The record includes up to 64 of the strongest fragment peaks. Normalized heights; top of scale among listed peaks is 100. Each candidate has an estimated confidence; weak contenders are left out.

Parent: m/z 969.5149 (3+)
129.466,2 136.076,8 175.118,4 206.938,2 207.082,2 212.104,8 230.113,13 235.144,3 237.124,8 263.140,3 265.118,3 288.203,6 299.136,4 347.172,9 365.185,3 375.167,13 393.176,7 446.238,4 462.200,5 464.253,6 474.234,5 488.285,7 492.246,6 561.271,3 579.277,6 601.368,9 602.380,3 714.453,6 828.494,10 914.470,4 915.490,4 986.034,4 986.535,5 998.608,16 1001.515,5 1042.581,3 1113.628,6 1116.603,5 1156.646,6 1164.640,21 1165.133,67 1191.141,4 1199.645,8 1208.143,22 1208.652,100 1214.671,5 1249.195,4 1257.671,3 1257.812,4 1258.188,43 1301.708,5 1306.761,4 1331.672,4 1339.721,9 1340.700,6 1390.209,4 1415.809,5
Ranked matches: {"GATYVSPFIGRLDDISTDGLNLIAEIR": "99%"}
Modified residues: none; Calculated monoisotopic mass: 2905.5185 Da; Precursor error: +1.5 ppm; Intensity explained: 40%; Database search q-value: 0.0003; From protein: Probable transaldolase (tal, F0R9Y7); Residues: 126-152; Cleavage: one end was not made by the enzyme; Stretches of unproven order: G1-T3, P7-F8, G10-I15, G19-L20, A24-E25
Annotation:
* 136.076 = imm Y
* 175.118 = y1
* 212.104 = b3-H2O
* 230.113 = b3
* 288.203 = y2
* 365.185 = a4
* 375.167 = b4-H2O
* 393.176 = b4
* 464.253 = a5
* 474.234 = b5-H2O
* 488.285 = y4
* 492.246 = b5
* 561.271 = b6-H2O
* 579.277 = b6
* 601.368 = y5
* 714.453 = y6
* 828.494 = y7
* 986.034 = y18 2+
* 986.535 = y18 2+ 13C
* 998.608 = y9
* 1042.581 = y19 2+
* 1113.628 = y10
* 1164.640 = y21 2+
* 1199.645 = y22-NH3 2+
* 1208.143 = y22 2+
* 1214.671 = y11
* 1257.671 = y23 2+
* 1301.708 = y12

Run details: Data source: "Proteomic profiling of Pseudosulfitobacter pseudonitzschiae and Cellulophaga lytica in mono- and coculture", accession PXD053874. The study covers Cellulophaga lytica and Pseudosulfitobacter pseudonitzschiae. Conditions of this sample: material: cells from agar colonies; medium: RMAR agar (1.2% agar). The peptides come from proteins digested with trypsin. Tandem mass spectra were obtained on Orbitrap Exploris 480 by means of HCD fragmentation.